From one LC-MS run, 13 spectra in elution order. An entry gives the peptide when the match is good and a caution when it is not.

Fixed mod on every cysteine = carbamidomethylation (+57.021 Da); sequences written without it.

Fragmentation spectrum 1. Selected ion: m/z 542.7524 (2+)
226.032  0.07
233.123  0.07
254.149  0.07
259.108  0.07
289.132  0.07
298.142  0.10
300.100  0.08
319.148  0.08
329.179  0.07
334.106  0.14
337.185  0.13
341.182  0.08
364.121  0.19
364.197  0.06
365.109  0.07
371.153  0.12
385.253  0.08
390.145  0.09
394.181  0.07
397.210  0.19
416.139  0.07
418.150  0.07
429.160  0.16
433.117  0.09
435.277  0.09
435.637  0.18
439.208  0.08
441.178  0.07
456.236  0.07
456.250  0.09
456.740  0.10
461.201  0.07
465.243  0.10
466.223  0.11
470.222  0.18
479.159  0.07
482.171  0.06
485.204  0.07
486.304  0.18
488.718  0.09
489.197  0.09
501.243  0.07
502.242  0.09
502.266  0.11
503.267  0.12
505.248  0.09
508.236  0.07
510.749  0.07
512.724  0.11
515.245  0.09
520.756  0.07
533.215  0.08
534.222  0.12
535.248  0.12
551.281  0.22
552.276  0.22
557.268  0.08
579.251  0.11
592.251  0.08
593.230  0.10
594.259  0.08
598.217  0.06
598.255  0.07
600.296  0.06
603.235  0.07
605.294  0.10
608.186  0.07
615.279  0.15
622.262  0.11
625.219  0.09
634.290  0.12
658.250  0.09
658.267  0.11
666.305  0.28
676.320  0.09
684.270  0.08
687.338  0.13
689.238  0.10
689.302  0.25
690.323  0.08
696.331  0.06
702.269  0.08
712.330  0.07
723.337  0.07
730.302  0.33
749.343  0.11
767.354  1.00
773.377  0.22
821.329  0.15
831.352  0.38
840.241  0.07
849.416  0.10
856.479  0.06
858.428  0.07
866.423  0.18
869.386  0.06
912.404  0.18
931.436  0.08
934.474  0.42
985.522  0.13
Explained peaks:
254.149,b3
337.185,b4-H2O
397.210,y3
470.222,b5
510.749,precursor-CH4SO^2
551.281,y5-CH4SO
598.255,y5-NH3
615.279,y5
666.305,y6-CH4SO
730.302,y6
767.354,y7-CH4SO
831.352,y7
866.423,y8-CH4SO
912.404,y8-H2O
Likeliest peptide: GPVTDM[Oxidation]AYSK [good, 90%]
Modified residues: oxidation on M6 | Theoretical neutral mass: 1083.4907 Da | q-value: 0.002

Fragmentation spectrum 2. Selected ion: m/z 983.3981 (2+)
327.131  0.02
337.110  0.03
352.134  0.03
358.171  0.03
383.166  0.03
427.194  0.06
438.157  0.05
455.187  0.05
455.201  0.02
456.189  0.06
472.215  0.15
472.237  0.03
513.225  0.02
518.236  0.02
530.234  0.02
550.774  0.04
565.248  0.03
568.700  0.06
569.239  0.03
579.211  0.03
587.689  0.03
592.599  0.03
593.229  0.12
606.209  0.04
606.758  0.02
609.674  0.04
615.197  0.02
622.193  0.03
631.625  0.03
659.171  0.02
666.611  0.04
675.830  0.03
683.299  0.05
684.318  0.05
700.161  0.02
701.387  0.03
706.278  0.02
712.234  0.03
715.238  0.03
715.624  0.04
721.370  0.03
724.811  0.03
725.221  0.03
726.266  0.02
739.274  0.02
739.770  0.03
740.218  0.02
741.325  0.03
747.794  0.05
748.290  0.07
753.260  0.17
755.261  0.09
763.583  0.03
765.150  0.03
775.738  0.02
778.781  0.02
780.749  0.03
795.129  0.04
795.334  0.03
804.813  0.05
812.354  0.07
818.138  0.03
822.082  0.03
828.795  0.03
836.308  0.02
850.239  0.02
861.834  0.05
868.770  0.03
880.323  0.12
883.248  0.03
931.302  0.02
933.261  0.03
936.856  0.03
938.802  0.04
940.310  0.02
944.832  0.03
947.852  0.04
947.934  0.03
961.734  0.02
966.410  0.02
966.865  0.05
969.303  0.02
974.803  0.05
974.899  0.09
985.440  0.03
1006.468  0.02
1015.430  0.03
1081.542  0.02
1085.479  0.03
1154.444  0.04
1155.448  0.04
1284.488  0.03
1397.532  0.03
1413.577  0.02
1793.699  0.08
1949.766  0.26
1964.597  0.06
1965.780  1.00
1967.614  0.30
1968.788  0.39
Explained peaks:
358.171,b4
455.187,b5-NH3
472.215,b5
683.299,b7
739.274,y12-NH3^2
739.770,y12-NH3^2 isotope
747.794,y12^2
748.290,y12^2 isotope
795.334,b8-NH3
804.813,y13^2
812.354,b8
861.834,y14^2
974.899,precursor-NH3^2
1085.479,b10
1154.444,y9
1155.448,y9 isotope
1397.532,y11
1793.699,y15
1965.780,precursor
Likeliest peptide: ATANNPNECLECNCNGK [good, 90%]
Modified residues: only the fixed ones | Theoretical neutral mass: 1964.7775 Da | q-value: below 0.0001

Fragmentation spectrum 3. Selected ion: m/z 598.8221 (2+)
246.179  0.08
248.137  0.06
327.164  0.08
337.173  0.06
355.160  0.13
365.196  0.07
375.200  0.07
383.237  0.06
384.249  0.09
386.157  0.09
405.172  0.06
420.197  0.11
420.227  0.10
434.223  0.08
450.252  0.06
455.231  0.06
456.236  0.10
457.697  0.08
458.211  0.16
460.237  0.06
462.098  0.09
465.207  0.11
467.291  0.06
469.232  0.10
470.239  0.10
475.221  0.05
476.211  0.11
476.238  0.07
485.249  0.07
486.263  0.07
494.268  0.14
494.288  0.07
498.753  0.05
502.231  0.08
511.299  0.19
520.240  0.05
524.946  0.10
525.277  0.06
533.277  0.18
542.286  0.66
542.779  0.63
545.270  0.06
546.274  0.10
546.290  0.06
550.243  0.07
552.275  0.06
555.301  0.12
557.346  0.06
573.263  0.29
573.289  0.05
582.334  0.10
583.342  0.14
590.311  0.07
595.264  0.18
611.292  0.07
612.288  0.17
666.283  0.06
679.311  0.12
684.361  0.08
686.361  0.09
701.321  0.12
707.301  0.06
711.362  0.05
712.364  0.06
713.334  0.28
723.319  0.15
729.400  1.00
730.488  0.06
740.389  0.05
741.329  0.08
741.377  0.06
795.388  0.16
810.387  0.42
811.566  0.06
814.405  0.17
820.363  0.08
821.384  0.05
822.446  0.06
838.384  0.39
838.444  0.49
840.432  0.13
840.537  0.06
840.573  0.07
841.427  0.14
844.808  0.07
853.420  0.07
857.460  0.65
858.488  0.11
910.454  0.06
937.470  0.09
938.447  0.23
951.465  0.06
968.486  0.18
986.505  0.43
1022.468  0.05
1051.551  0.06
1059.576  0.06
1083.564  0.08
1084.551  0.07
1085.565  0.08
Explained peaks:
246.179,y2
355.160,internal PEQ
383.237,y3
476.211,internal EQFA
476.238,b8^2
485.249,y8-NH3^2
494.268,y4-NH3
502.231,internal PEQF
511.299,y4
533.277,y9-H2O^2
542.286,y9^2
573.263,internal PEQFA
582.334,y5
590.311,precursor-NH3^2
686.361,b6
701.321,internal PEQFAQ
712.364,y6-NH3
729.400,y6
814.405,b7
840.432,y7-NH3
857.460,y7
951.465,b8
968.486,y8-H2O
986.505,y8
1083.564,y9
Likeliest peptide: IPEQFAQHVK [firm, 99%]
Modified residues: none | Theoretical neutral mass: 1195.6350 Da | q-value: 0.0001

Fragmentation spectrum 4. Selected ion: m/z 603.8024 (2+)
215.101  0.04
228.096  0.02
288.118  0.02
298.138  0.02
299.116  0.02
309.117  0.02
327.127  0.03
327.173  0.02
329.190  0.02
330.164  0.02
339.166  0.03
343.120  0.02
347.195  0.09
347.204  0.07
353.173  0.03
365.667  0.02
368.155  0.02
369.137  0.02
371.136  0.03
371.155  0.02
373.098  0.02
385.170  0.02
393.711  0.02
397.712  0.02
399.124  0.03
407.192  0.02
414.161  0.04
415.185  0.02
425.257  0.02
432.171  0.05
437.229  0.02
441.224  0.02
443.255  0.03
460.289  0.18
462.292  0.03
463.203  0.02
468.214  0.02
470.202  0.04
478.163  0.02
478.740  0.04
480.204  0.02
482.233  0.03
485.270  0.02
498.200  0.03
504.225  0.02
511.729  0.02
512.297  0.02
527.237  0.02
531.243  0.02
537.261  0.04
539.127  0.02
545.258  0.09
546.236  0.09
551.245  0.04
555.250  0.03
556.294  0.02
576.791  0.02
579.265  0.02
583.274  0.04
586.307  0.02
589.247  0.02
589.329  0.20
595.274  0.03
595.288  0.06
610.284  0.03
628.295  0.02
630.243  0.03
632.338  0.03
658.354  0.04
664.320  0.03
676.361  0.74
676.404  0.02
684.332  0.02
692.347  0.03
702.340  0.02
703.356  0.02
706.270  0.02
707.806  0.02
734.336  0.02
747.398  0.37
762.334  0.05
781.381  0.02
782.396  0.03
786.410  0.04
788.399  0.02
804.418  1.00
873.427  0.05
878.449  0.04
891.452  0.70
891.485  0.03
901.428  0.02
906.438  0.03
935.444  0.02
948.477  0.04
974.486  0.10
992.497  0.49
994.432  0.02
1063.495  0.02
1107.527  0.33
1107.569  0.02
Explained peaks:
215.101,b2
288.118,internal ASE
298.138,b3-H2O
329.190,y3-H2O
330.164,internal SEI
347.204,y3
385.170,b4-H2O
393.711,y8-H2O^2
437.229,y9-H2O^2
443.255,y4-NH3
460.289,y4
531.243,b6
545.258,y11-H2O^2
589.329,y5
595.288,precursor-NH3^2
658.354,y6-H2O
676.361,y6
747.398,y7
786.410,y8-H2O
804.418,y8
891.452,y9
974.486,y10-H2O
992.497,y10
1107.527,y11
Likeliest peptide: VDTSGASEITAR [firm, 99%]
Modified residues: none | Theoretical neutral mass: 1205.5888 Da | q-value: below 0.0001

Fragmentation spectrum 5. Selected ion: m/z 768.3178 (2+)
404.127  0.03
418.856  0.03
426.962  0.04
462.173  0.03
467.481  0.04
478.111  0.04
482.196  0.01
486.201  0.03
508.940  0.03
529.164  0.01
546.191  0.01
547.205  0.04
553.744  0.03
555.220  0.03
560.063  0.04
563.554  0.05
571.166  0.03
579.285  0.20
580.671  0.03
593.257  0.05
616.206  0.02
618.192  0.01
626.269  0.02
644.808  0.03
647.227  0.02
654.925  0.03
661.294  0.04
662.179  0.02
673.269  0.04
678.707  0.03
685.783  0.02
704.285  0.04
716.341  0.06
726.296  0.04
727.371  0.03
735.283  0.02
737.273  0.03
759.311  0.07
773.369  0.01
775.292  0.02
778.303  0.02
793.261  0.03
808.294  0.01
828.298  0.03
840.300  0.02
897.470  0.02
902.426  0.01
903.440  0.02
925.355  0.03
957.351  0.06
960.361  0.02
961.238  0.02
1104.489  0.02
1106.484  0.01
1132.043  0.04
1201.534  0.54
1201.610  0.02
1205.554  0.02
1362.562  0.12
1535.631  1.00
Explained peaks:
486.201,internal PSDW
579.285,y5
616.206,b6-H2O
716.341,y6
759.311,precursor-H2O^2
902.426,y7
957.351,b8
1104.489,y9
1201.534,y10
1535.631,precursor
Likeliest peptide: SSCPSDWHPYGSR [good, 90%]
Modified residues: only the fixed ones | Theoretical neutral mass: 1534.6259 Da | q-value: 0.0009

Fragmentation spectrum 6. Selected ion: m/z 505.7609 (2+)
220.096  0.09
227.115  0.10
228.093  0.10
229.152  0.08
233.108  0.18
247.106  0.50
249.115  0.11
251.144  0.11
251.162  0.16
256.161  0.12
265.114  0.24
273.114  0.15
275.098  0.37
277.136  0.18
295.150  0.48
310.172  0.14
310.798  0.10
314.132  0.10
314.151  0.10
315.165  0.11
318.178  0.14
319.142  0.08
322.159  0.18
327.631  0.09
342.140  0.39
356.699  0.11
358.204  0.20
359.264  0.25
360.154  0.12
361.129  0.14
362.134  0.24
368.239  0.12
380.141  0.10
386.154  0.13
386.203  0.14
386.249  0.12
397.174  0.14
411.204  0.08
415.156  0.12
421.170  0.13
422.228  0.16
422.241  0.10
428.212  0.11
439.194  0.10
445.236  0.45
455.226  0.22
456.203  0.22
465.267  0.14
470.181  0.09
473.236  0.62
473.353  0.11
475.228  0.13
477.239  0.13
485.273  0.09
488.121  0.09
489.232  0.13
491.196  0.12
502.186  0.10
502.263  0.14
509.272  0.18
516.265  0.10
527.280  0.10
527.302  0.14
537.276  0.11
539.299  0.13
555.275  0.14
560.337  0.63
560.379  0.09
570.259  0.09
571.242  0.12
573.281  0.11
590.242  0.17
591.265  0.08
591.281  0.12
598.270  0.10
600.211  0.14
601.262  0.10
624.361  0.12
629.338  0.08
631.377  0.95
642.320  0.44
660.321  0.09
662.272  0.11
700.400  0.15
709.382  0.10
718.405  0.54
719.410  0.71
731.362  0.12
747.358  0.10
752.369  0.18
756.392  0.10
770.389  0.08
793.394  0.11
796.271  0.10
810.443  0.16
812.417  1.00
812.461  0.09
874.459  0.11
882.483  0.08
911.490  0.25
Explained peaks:
229.152,y2-NH3
265.114,a2
275.098,b2-H2O
359.264,y3
362.134,b3-H2O
380.141,b3
560.337,y5
631.377,y6
700.400,y7-H2O
718.405,y7
Likeliest peptide: EYSASNLVK [good, 95%]
Modified residues: none | Theoretical neutral mass: 1009.5080 Da | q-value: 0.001

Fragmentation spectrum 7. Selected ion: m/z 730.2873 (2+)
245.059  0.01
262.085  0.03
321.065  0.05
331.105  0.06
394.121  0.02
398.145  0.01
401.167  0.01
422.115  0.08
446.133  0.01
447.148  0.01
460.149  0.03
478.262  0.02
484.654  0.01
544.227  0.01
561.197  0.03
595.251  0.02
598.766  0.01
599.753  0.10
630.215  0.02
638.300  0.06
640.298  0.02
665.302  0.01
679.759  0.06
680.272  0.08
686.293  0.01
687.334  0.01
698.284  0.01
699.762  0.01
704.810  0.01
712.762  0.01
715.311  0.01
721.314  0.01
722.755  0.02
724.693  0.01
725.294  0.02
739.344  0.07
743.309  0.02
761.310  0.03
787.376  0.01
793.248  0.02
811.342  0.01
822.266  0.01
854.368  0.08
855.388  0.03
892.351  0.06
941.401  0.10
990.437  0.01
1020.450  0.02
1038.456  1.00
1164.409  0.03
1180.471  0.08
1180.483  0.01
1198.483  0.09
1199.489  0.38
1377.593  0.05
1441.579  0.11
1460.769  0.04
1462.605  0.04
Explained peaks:
262.085,b2
321.065,internal CC
394.121,a3
401.167,internal PSDT
422.115,b3
460.149,internal CPSD
478.262,y4
561.197,internal PSDTC
599.753,y10^2
638.300,y5
679.759,y11^2
739.344,y6
822.266,b7
854.368,y7
941.401,y8
1020.450,y9-H2O
1038.456,y9
1164.409,b10-H2O
1180.483,y10-H2O
1198.483,y10
Likeliest peptide: TCCPSDTCSLMK [firm, 99%]
Modified residues: only the fixed ones | Theoretical neutral mass: 1458.5611 Da | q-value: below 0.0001

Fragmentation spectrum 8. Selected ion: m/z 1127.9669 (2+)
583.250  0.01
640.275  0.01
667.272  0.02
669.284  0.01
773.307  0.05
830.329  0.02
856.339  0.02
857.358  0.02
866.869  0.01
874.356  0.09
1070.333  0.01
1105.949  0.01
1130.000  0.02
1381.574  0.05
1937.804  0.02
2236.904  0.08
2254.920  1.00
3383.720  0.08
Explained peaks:
667.272,y6
773.307,b7
830.329,y7
856.339,b8-H2O
874.356,b8
1381.574,y11
1937.804,y16
2254.920,precursor
Likeliest peptide: TSEDGPWTPYQYYSGSCEK [good, 90%]
Modified residues: only the fixed ones | Theoretical neutral mass: 2253.9161 Da | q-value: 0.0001

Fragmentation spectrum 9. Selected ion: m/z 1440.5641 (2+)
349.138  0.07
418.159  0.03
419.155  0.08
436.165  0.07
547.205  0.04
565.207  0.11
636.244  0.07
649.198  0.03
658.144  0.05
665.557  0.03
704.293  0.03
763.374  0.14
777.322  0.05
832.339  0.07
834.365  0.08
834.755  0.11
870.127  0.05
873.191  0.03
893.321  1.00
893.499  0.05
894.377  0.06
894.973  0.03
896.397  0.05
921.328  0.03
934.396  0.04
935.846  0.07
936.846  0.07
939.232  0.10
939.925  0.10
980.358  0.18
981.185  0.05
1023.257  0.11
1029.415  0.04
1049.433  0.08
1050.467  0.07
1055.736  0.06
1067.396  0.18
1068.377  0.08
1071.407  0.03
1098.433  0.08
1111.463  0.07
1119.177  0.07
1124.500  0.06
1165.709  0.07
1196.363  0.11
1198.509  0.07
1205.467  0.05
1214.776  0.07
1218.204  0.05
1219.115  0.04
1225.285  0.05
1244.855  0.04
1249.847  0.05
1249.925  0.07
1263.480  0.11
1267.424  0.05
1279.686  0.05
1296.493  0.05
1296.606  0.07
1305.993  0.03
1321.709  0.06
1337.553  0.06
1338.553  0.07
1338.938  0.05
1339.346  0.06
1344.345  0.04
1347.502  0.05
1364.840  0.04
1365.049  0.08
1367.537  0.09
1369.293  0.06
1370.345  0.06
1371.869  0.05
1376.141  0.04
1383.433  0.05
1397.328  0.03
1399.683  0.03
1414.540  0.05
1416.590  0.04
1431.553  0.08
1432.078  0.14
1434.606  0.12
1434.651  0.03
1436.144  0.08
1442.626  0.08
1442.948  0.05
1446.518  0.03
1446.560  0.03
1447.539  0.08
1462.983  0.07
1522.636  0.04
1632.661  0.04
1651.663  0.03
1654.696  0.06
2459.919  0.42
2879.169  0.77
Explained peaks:
349.138,y3
418.159,y4-H2O
436.165,y4
547.205,y5-H2O
565.207,y5
636.244,y6
704.293,b5
832.339,b6
893.321,y8
980.358,y9
1067.396,y10
1416.590,b12-H2O
1431.553,precursor-H2O^2
1432.078,precursor-NH3^2
1434.606,b12
1446.518,y13
1632.661,b14-H2O
Likeliest peptide: VYDYYQTSDEAVSEYSSPCAESDSQ [good, 90%]
Modified residues: only the fixed ones | Theoretical neutral mass: 2879.1240 Da | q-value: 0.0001

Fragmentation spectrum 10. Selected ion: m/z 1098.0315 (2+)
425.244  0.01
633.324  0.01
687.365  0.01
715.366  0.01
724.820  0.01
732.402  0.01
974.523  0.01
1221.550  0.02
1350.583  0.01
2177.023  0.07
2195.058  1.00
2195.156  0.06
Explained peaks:
633.324,b5
715.366,b6-NH3
732.402,b6
974.523,b8
1221.550,y10
1350.583,y11
2195.058,precursor
Likeliest peptide: LLENYVIEQCTGHAAWYK [tentative, 60%]

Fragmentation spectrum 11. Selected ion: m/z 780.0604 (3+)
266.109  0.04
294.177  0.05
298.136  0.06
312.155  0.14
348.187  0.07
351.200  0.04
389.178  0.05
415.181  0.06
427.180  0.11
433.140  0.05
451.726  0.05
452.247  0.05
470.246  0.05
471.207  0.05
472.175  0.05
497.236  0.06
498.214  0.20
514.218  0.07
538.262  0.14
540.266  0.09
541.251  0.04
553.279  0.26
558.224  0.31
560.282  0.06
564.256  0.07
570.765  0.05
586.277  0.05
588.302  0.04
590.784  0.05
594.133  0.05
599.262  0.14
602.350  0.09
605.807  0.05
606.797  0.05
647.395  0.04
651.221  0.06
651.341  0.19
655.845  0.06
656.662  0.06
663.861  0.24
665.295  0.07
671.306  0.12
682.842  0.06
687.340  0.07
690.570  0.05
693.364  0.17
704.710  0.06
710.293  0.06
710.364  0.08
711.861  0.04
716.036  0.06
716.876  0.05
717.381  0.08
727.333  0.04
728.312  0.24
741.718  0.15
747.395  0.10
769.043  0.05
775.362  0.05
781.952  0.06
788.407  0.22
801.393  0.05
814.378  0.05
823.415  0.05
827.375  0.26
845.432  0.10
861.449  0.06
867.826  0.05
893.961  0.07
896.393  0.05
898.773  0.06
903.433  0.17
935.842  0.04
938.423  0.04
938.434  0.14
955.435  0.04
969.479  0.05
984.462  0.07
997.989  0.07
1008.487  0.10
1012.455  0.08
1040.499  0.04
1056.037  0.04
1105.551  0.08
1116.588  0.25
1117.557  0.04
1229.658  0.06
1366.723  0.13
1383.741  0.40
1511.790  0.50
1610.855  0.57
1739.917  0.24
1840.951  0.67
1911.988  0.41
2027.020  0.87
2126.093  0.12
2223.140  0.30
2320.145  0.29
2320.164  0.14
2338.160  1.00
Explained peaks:
312.155,b3
427.180,b4
451.726,y7^2
498.214,b5
538.262,y4
599.262,b6
651.341,y5
663.861,y11^2
710.293,b7-H2O
728.312,b7
741.718,y20^3
747.395,y13-H2O^2
788.407,y6
827.375,b8
861.449,y15-H2O^2
938.423,b9-NH3
955.435,b9
984.462,a10
1012.455,b10
1116.588,y9
1229.658,y10
1366.723,y12-NH3
1383.741,y12
1511.790,y13
1610.855,y14
1739.917,y15
1840.951,y16
1911.988,y17
2027.020,y18
2126.093,y19
2223.140,y20
2338.160,precursor
Likeliest peptide: DPVDATEVQGPLTLNHLAYER [firm, 99%]
Modified residues: none | Theoretical neutral mass: 2337.1601 Da | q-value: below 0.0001

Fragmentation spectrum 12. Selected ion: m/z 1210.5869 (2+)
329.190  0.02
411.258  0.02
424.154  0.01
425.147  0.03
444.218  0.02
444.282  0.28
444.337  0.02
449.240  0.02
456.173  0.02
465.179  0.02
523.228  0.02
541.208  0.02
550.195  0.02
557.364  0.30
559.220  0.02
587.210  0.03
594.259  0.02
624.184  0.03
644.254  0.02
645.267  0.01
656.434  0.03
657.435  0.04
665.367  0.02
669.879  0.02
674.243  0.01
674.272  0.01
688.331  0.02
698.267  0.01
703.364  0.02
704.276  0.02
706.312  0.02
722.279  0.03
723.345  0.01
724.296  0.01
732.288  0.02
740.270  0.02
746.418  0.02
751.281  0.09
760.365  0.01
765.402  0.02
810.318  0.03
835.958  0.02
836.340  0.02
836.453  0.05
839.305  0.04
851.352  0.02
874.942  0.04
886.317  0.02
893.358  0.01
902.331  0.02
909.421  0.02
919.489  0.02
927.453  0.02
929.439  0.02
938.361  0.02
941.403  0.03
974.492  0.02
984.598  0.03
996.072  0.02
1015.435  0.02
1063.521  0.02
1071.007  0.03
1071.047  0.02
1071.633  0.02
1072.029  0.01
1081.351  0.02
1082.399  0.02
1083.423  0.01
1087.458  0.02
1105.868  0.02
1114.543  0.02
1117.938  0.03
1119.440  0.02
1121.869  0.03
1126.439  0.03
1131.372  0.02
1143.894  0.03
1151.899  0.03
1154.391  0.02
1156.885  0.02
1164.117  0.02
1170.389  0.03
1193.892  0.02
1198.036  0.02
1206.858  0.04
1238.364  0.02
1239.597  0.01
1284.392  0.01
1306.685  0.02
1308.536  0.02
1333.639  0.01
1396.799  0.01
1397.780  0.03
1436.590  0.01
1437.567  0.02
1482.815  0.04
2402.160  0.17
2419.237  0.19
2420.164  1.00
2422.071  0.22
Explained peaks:
424.154,b3
444.282,y4
557.364,y5
559.220,a4
587.210,b4
656.434,y6
669.879,y12^2
835.958,y16^2
938.361,b7
984.598,y9
1063.521,y19^2
1082.399,b9
1436.590,b12
1482.815,y14
2420.164,precursor
Likeliest peptide: MYEYYSTSGPQENTLVLPLSK [firm, 99%]
Modified residues: none | Theoretical neutral mass: 2419.1617 Da | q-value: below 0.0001

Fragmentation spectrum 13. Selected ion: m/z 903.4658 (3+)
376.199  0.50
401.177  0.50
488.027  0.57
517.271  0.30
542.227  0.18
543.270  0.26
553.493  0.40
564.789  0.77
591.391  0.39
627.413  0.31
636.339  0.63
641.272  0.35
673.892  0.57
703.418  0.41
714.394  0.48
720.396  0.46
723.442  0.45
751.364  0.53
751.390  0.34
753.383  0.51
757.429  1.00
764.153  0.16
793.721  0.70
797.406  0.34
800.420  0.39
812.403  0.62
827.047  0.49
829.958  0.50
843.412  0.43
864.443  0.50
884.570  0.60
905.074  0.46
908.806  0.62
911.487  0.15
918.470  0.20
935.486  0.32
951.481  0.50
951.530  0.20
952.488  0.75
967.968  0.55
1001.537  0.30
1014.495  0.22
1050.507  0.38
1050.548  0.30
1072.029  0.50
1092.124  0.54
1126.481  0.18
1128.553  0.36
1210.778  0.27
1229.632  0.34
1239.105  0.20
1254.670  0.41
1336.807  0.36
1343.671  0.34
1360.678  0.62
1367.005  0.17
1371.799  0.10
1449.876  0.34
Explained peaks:
517.271,y9-NH3^2
543.270,b5
636.339,y5
641.272,b6-NH3
751.364,y6
864.443,y7
951.481,y8
1050.548,y9
1128.553,b10-NH3
1360.678,b12
Likeliest peptide: DLSNLDFLNLQSGQLVSLDSQVFR [good, 90%]
Modified residues: none | Theoretical neutral mass: 2707.3817 Da | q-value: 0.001

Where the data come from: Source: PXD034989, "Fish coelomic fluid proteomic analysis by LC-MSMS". The sample was digested using trypsin. Data acquired on timsTOF Pro.